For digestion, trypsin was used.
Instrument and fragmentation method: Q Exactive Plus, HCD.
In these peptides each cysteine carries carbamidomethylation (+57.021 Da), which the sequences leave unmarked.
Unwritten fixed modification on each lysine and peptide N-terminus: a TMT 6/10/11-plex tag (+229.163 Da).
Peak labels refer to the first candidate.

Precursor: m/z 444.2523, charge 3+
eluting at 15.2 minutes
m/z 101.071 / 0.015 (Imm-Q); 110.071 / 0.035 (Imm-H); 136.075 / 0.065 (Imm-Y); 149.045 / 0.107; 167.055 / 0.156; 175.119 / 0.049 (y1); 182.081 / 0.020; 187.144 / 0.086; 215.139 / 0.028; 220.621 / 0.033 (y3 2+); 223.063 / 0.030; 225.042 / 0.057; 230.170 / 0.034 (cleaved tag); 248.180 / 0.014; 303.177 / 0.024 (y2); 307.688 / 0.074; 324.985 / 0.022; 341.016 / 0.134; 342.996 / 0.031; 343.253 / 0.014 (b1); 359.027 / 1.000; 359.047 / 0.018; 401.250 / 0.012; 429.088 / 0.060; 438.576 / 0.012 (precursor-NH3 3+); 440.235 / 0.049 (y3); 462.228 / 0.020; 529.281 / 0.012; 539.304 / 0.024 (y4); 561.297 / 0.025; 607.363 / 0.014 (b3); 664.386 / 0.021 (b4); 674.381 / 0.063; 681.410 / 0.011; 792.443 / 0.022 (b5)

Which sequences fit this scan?
LTYGQVHQR
Estimated confidence: 0.99